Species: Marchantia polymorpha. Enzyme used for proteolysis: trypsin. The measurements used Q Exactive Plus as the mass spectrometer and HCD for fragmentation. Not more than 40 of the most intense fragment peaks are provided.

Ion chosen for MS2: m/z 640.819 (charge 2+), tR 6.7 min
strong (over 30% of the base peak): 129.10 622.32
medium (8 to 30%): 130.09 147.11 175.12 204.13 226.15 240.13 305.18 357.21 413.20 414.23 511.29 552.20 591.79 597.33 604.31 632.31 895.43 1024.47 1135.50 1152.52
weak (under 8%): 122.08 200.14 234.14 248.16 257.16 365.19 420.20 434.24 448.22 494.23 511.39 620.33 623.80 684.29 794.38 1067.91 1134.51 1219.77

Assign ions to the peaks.
147.11 = y1 +K | 204.13 = y2 +G | 305.18 = y3 +T | 420.20 = y4 +D | 620.33 = y6 +SI | 794.38 = y8 +SS | 895.43 = y9 +T | 448.22 = y9²⁺ | 1024.47 = y10 +E | 1152.52 = y11 +Q | 257.16 = b2 +KQ | 1134.51 = b11 | 129.10 = y1-H2O | 130.09 = y1-NH3 | 1135.50 = y11-NH3 | 240.13 = b2-NH3 | 632.31 = prec-NH3²⁺

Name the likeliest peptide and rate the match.
KQETSSSIDTGK (confidence 99%)

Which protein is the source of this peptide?
BCNT-C domain-containing protein (AXG93_230s1040, A0A176WNE8), residues 142 to 153.